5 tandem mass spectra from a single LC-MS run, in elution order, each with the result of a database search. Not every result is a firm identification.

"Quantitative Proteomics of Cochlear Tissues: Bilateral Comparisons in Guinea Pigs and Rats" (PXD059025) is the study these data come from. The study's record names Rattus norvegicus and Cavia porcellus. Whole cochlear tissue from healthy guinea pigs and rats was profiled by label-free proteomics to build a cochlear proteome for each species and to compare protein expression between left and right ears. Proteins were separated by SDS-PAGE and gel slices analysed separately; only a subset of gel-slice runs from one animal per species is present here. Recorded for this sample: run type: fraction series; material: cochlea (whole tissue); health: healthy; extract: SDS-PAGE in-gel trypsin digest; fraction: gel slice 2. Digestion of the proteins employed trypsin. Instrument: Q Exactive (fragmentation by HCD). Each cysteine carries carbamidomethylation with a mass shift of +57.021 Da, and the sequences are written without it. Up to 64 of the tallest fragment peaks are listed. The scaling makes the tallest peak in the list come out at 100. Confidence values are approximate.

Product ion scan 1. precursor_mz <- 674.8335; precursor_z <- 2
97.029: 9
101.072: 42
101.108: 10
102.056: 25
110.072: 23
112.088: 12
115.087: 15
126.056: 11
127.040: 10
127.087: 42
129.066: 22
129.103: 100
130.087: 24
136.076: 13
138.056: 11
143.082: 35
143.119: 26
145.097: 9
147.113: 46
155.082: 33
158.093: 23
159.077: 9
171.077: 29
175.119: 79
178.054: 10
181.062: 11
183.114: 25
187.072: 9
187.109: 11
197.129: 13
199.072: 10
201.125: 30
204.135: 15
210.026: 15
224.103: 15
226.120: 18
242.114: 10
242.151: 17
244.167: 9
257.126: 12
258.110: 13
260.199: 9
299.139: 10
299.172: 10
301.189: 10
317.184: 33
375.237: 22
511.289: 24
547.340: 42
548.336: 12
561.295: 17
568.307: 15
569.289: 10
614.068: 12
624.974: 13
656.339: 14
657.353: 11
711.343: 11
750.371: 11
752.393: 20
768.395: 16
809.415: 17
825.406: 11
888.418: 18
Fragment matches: 101.07 imm. Q, 101.11 imm. K, 127.09 a2+, 129.10 y1-H2O+, 130.09 y1-NH3+, 147.11 y1+, 155.08 b2+, 224.10 b3-H2O+, 242.11 b3+, 244.17 y2+, 258.11 int(SGP(ox)), 299.14 b4+, 301.19 y3+, 511.29 y5+, 568.31 y6+, 752.39 y8+, 809.42 y9+
First choice: GPSGP(ox)QGPSGPP(ox)GPK
Est. probability: 40%
Next best: GPSGPQGP(ox)SGPP(ox)GPK, 25%
Positional isomers that this scan does not fully resolve.
Measured neutral mass: 1347.652 Da

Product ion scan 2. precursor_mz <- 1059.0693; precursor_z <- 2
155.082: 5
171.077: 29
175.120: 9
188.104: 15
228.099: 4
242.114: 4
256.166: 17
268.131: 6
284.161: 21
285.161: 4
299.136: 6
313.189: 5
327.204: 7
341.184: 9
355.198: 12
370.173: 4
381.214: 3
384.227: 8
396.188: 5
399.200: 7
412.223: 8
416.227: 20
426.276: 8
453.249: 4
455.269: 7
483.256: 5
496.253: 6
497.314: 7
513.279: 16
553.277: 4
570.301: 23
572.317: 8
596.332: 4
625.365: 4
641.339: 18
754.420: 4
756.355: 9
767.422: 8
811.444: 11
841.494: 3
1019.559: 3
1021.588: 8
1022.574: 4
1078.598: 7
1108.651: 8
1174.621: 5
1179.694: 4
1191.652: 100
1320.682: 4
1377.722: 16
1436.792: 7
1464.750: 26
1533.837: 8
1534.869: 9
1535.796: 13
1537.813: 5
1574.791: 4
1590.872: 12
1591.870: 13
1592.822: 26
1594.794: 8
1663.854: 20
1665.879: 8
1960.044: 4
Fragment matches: 155.08 int(GP), 171.08 int(P(ox)G), 175.12 y1+, 242.11 int(P(ox)GA), 256.17 a3+, 268.13 int(P(ox)GP), 284.16 b3+, 313.19 a4+, 341.18 b4+, 355.20 int(P(ox)GIA), 381.21 int(P(ox)GPL), 399.20 y4-NH3+, 412.22 int(P(ox)GIAG), 416.23 y4+, 483.26 int(P(ox)GIAGA), 496.25 y5-NH3+, 513.28 y5+, 553.28 y6-NH3+, 570.30 y6+, 596.33 y13++, 641.34 y7+, 754.42 y8+, 811.44 y9+, 1021.59 y11+, 1078.60 y12+, 1174.62 y13-NH3+, 1191.65 y13+, 1320.68 y14+, 1377.72 y15+, 1464.75 y16+, 1535.80 y17+, 1574.79 y18-H2O+, 1592.82 y18+, 1663.85 y19+
First choice: GLP(ox)GIAGASGEP(ox)GPLGLAGPP(ox)GAR
Est. probability: 70%
Measured neutral mass: 2116.124 Da

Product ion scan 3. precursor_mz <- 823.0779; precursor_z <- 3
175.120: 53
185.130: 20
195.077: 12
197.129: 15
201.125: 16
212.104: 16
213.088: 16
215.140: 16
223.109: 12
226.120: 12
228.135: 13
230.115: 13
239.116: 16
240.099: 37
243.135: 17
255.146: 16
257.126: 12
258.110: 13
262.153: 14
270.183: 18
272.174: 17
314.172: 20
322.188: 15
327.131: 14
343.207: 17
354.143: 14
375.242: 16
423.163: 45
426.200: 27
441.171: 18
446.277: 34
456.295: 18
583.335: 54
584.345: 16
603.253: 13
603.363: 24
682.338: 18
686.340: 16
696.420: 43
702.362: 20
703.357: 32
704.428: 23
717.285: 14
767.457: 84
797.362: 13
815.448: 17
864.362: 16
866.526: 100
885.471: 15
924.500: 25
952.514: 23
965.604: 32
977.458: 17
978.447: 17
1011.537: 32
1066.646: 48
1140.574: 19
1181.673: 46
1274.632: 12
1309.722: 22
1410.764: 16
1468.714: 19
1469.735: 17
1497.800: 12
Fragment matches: 175.12 y1+, 185.13 int(AL), 201.13 int(TV), 212.10 int(TQ-H2O), 230.12 int(TQ), 239.12 b2-H2O+, 240.10 b2-NH3+, 257.13 b2+, 262.15 y2+, 270.18 int(VVA), 322.19 int(ALH), 354.14 b3-NH3+, 375.24 y3+, 441.17 b4-NH3+, 446.28 y4+, 583.34 y5+, 603.25 b5-H2O+, 696.42 y6+, 767.46 y7+, 864.36 b8-H2O+, 866.53 y8+, 965.60 y9+, 1066.65 y10+, 1181.67 y11+, 1309.72 y12+, 1410.76 y13+, 1497.80 y14+
First choice: QQNSYGGFSSTQDTVVALHALSR as its M+1 isotope
Est. probability: 95%
Modified residues: none | Theoretical neutral mass: 2465.1935 Da | Intensity explained: 54% | Bonds covered: 15 of 22 | Measured neutral mass: 2466.212 Da (M+1 peak)

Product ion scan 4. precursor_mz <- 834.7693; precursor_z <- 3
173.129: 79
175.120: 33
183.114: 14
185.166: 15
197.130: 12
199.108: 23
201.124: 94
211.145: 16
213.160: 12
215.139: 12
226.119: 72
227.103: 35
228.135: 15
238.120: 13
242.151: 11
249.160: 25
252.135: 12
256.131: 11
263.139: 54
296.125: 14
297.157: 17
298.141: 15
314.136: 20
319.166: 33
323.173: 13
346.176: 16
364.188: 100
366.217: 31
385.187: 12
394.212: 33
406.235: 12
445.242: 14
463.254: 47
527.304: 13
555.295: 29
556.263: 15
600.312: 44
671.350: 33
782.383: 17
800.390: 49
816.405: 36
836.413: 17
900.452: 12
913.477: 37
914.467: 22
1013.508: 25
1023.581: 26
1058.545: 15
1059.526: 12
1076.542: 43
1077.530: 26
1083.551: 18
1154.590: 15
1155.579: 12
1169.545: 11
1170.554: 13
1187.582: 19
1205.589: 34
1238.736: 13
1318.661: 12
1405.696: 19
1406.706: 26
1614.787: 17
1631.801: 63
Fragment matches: 173.13 a2+, 183.11 b2-H2O+, 199.11 int(PE-CO), 201.12 b2+, 211.15 int(LP), 226.12 int(PAG), 227.10 int(PE), 296.13 int(PES-H2O), 297.16 int(AGPA), 298.14 int(APE), 314.14 int(PES), 323.17 int(PAGP), 346.18 b3-H2O+, 364.19 b3+, 394.21 int(PAGPA), 406.24 y4+, 445.24 y5-H2O+, 463.25 y5+, 556.26 int(PESLE), 600.31 y6+, 671.35 y7+, 782.38 y8-H2O+, 800.39 y8+, 816.41 y15++, 900.45 y17++, 913.48 y9+, 1076.54 y10+, 1187.58 y11-H2O+, 1205.59 y11+, 1318.66 y12+, 1405.70 y13+, 1406.71 y13+ isotope, 1631.80 y15+
First choice: SLYLPAGPAPESLEYIEAHGTGTK as its M+1 isotope
Est. probability: 99%
Modified residues: none | Theoretical neutral mass: 2500.2486 Da | Intensity explained: 65% | Bonds covered: 14 of 23 | Organism: Cavia porcellus | Measured neutral mass: 2501.286 Da (M+1 peak)

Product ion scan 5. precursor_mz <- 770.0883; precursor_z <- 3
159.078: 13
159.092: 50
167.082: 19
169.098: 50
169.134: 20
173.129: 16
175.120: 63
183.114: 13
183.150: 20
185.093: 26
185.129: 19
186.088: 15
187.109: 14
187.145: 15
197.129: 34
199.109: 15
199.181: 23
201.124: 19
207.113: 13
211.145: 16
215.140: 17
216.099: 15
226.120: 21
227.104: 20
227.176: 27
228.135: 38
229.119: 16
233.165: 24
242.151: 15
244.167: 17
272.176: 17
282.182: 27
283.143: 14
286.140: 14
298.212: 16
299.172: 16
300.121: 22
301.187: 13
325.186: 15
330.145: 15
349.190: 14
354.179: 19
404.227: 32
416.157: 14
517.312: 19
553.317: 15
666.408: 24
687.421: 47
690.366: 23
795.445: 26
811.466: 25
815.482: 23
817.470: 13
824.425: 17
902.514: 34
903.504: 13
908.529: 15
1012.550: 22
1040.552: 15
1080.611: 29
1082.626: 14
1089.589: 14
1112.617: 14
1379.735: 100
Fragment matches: 169.10 b2-H2O+, 175.12 y1+, 187.11 b2+, 282.18 b3-H2O+, 300.12 int(PSD), 553.32 y4+, 666.41 y5+, 690.37 y12++, 795.45 y6+, 908.53 y7+, 1080.61 y9+, 1112.62 b11+, 1379.74 y12+
First choice: VSLPSYPAIPSDATLEIQHLR as its M+1 isotope
Est. probability: 90%
Modified residues: none | Theoretical neutral mass: 2306.2270 Da | Intensity explained: 29% | Bonds covered: 9 of 20 | Organism: Cavia porcellus | Measured neutral mass: 2307.243 Da (M+1 peak)